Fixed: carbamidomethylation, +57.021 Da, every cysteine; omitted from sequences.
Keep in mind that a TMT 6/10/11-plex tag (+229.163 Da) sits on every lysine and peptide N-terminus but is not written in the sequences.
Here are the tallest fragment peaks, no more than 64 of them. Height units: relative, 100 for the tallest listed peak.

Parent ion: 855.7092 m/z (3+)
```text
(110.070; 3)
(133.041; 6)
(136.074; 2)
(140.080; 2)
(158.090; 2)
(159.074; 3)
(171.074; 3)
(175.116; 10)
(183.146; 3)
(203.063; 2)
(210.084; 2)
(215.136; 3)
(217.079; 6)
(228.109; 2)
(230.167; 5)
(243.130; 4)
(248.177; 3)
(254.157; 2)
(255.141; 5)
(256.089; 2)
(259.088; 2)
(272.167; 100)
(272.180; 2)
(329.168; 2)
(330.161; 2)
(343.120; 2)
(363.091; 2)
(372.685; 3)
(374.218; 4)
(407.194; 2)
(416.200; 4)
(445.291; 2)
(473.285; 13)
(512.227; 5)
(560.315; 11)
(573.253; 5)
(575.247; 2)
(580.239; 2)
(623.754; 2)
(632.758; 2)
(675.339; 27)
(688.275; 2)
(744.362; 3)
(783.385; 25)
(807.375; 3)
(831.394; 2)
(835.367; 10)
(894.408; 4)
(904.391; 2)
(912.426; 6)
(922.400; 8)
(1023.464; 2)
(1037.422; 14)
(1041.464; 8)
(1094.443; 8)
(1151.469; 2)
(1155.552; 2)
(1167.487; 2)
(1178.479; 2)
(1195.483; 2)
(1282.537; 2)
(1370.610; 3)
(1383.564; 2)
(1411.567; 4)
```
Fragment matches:
| m/z | ion |
|---|---|
| 272.167 | y2 |
| 675.339 | b5 |
| 783.385 | y7 |
| 1037.422 | b8 |
| 473.285 | b3 |
| 560.315 | b4 |
| 835.367 | b6 |
| 175.116 | y1 |
| 922.400 | b7 |
| 1094.443 | b9 |
| 1041.464 | y9 |
| 133.041 | imm C(cam) |
| 912.426 | y8 |
| 217.079 | internal SE |
| 255.141 | y2-NH3 |
| 573.253 | y5 |
| 512.227 | y9-H2O++ |
| 230.167 | intact tag |
| 1411.567 | b12 |
| 894.408 | y8-H2O |
| 374.218 | b2 |
| 243.130 | internal EL |
| 215.136 | internal EL-CO |
| 807.375 | a6 |
| 1370.610 | y12 |
| 159.074 | internal GT |
| 445.291 | a3 |
| 259.088 | internal EE |
| 203.063 | internal SD |
| 1195.483 | b10 |
| 1383.564 | a12 |
| 363.091 | internal SDC |
| 330.161 | internal SEL |
| 904.391 | b7-H2O |
| 158.090 | y1-NH3 |
| 254.157 | y2-H2O |
| 1023.464 | y9-H2O |
Best hit: GSVSDCSDGTSELEEPLGEDPR
Confidence: very strong
PTMs: only the fixed ones
Chemical formula: C100[13C]4H166N27[15N]O45S
Error: -12.8 ppm
Bonds covered: 16 of 21
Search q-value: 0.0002
Protein's organism: Mus musculus
Measured neutral mass: 2564.106 Da
Residues the ladder does not order: G1-S2, S11-E12, P16-L17, G18-D20

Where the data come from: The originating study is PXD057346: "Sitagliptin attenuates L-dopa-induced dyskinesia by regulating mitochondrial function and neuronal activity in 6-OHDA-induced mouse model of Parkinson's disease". The sample originates from Mus musculus. Recorded for this sample: run type: fraction series; material: striatum; mixed conditions: vehicle + L-dopa and sitagliptin + L-dopa; fraction: fraction 05. The proteins were cleaved with trypsin. Instrument: Orbitrap Exploris 240 (fragmentation by HCD).